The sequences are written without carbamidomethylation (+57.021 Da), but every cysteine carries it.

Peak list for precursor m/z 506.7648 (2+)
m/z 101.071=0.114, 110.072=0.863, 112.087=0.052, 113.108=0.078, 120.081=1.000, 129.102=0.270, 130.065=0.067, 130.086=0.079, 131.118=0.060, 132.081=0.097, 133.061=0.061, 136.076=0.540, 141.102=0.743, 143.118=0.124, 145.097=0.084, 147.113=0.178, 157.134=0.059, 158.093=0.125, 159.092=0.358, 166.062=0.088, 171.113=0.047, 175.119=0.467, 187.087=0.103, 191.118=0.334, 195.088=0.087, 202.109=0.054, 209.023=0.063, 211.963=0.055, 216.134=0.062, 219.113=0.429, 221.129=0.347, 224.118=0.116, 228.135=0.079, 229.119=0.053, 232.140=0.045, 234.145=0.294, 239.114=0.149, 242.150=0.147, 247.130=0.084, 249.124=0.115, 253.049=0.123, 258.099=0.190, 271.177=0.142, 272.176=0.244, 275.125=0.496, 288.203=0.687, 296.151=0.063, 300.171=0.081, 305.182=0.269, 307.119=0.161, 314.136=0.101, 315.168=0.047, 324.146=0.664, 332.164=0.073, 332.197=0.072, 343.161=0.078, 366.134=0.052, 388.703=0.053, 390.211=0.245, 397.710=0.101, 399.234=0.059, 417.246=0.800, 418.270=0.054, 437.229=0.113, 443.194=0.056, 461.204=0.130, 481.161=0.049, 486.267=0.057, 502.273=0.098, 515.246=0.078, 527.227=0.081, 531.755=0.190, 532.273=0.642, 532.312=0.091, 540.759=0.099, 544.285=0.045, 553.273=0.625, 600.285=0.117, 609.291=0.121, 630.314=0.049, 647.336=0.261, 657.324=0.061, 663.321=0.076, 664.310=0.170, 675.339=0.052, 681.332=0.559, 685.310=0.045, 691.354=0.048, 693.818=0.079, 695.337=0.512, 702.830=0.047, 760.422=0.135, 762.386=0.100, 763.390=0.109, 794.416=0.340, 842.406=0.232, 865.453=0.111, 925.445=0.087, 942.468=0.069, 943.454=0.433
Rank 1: FAIQYGTGR - confident
Modifications: none; Formula: C46H69N13O13; Monoisotopic mass: 1011.5138 Da; Cleavages seen: 7 of 8; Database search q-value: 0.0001; Protein match: Napsin-A (Napsa, O09043); Location: 132-140; Taxon: Mus musculus; Precursor neutral mass: 1011.515 Da; Stretches of unproven order: G6-T7
Ions assigned: y1 175.119; y2 232.140; y4 390.211; y5 553.273; y6 681.332; y7 794.416; y7^2 397.710; y8 865.453; b2 219.113; b3 332.197; y1-NH3 158.093; y6-NH3 664.310; y6-H2O^2 332.164; y7-H2O^2 388.703; b6-NH3 663.321; a2 191.118; imm. Q 101.071; imm. R-NH3 112.087; imm. F 120.081; imm. Y 136.076

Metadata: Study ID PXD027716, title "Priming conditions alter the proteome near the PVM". Organism of origin: Mus musculus. The sample: strain: T. gondii ME49 expressing GFP and luciferase; material: bone marrow-derived dendritic cells; treatment: Toxoplasma gondii infection; time: 2 h post-infection. Cleavage enzyme: trypsin. MS2 spectra: HCD, acquired on Q Exactive HF.